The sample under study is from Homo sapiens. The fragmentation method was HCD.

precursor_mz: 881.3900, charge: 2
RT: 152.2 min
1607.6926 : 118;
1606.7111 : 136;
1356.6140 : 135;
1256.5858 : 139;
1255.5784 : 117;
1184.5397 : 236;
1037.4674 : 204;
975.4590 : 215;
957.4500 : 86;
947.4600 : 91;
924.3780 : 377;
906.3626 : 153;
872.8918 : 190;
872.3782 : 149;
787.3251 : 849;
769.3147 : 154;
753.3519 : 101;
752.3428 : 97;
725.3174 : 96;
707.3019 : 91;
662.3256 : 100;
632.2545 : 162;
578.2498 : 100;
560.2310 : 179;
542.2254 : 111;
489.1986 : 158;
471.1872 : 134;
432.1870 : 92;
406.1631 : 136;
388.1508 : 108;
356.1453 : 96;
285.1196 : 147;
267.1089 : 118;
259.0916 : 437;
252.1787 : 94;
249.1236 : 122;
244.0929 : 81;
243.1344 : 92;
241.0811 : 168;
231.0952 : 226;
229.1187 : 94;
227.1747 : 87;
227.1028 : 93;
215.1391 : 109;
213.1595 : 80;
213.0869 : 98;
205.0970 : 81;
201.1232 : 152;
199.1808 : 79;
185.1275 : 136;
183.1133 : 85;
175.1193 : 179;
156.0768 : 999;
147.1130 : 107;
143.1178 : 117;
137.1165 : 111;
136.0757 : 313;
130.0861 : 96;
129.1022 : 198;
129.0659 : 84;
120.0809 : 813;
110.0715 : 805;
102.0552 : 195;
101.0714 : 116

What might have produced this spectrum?
EEFTAFLHPEEFEH
Confidence: 99%

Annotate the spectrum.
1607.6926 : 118 [?];
1606.7111 : 136 [b13];
1356.6140 : 135 [y11];
1256.5858 : 139 [y10 iso1];
1255.5784 : 117 [y10];
1184.5397 : 236 [y9];
1037.4674 : 204 [y8];
975.4590 : 215 [b8];
957.4500 : 86 [b8-18];
947.4600 : 91 [a8];
924.3780 : 377 [y7];
906.3626 : 153 [y7-18];
872.8918 : 190 [precursor-17^2+];
872.3782 : 149 [precursor-18^2+];
787.3251 : 849 [y6];
769.3147 : 154 [y6-18];
753.3519 : 101 [?];
752.3428 : 97 [y12^2+];
725.3174 : 96 [b6];
707.3019 : 91 [b6-18];
662.3256 : 100 [?];
632.2545 : 162 [int(PEEFE)];
578.2498 : 100 [b5];
560.2310 : 179 [b5-18];
542.2254 : 111 [?];
489.1986 : 158 [b4-18];
471.1872 : 134 [?];
432.1870 : 92 [y3];
406.1631 : 136 [b3];
388.1508 : 108 [b3-18];
356.1453 : 96 [int(PEE)];
285.1196 : 147 [y2];
267.1089 : 118 [y2-18];
259.0916 : 437 [b2];
252.1787 : 94 [?];
249.1236 : 122 [int(FT)];
244.0929 : 81 [?];
243.1344 : 92 [?];
241.0811 : 168 [b2-18];
231.0952 : 226 [a2];
229.1187 : 94 [?];
227.1747 : 87 [?];
227.1028 : 93 [int(PE)];
215.1391 : 109 [?];
213.1595 : 80 [?];
213.0869 : 98 [?];
205.0970 : 81 [?];
201.1232 : 152 [?];
199.1808 : 79 [?];
185.1275 : 136 [?];
183.1133 : 85 [?];
175.1193 : 179 [?];
156.0768 : 999 [y1];
147.1130 : 107 [?];
143.1178 : 117 [?];
137.1165 : 111 [?];
136.0757 : 313 [?];
130.0861 : 96 [?];
129.1022 : 198 [?];
129.0659 : 84 [?];
120.0809 : 813 [imm. F];
110.0715 : 805 [imm. H];
102.0552 : 195 [a1];
101.0714 : 116 [?]

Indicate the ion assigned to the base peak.
The identity of the m/z 156.0768 peak is y1: the last residue (H), charge 1+.

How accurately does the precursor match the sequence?
Theoretical m/z 881.3914; mass error -1.6 ppm.

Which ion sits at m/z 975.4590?
m/z: 975.4590 | Ion: b8 | Description: the first 8 residues (EEFTAFLH), charge 1+

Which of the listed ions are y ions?
y1, y2, y3, y6, y7, y8, y9, y10, y11 and y12.